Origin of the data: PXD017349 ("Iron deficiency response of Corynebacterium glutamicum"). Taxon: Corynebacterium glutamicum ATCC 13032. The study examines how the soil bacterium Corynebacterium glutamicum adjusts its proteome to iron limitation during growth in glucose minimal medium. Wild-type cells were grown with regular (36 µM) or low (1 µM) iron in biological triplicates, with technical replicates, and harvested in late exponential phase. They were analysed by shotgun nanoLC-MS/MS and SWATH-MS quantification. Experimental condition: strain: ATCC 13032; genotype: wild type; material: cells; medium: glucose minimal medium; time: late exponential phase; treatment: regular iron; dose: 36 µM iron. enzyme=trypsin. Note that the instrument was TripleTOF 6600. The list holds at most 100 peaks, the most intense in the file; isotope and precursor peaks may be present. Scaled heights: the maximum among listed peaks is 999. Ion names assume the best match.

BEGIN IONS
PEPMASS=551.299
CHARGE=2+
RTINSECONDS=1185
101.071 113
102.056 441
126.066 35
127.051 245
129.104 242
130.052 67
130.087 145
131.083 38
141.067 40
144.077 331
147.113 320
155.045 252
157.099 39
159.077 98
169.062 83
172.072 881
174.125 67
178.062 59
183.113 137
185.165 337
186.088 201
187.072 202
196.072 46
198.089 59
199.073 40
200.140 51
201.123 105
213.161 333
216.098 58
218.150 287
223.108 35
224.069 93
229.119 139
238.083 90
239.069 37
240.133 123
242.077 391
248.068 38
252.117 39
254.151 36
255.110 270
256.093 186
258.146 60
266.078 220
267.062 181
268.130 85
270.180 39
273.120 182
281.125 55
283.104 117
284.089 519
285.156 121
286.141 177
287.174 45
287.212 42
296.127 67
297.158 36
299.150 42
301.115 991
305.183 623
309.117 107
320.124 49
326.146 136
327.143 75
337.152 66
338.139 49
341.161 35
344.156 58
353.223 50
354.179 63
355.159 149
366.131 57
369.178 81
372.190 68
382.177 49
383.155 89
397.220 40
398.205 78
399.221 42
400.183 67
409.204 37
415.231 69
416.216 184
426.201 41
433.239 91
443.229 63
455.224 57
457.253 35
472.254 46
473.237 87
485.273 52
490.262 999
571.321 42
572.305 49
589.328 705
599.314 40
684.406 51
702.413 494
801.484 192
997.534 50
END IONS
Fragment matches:
m/z 101.071: immonium Q
m/z 102.056: immonium E
m/z 129.104: y1-H2O
m/z 130.087: y1-NH3
m/z 131.083: int SA-CO
m/z 141.067: int SA-H2O
m/z 144.077: a2
m/z 147.113: y1
m/z 155.045: b2-NH3
m/z 157.099: int VG
m/z 159.077: int SA
m/z 169.062: int GE-H2O
m/z 172.072: b2
m/z 185.165: int VL-CO
m/z 186.088: int GQ
m/z 187.072: int GE
m/z 198.089: int QS-H2O
m/z 200.140: y2-H2O
m/z 201.123: y2-NH3
m/z 213.161: int VL
m/z 216.098: int QS
m/z 218.150: y2
m/z 229.119: int EV
m/z 268.130: int GEV-H2O
m/z 270.180: int LVG
m/z 273.120: a3
m/z 283.104: b3-H2O
m/z 284.089: b3-NH3
m/z 285.156: int VGQ
m/z 286.141: int GEV
m/z 287.174: y3-H2O
m/z 301.115: b3
m/z 305.183: y3
m/z 344.156: int GQSA
m/z 372.190: a4
m/z 382.177: b4-H2O
m/z 383.155: b4-NH3
m/z 400.183: b4
m/z 415.231: y4-H2O
m/z 416.216: y4-NH3
m/z 433.239: y4
m/z 457.253: y9-NH3(2+)
m/z 472.254: y5-H2O
m/z 473.237: y5-NH3
m/z 485.273: y10-H2O(2+)
m/z 490.262: y5
m/z 571.321: y6-H2O
m/z 572.305: y6-NH3
m/z 589.328: y6
m/z 684.406: y7-H2O
m/z 702.413: y7
m/z 801.484: y8
Interpretation: NGEVLVGQSAK, probability 0.99
Intensity explained: 73% | Bonds covered: 9 of 10 | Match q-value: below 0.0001 | Protein's organism: Corynebacterium glutamicum | Neutral mass: 1100.583 Da | Stretches of unproven order: N1-G2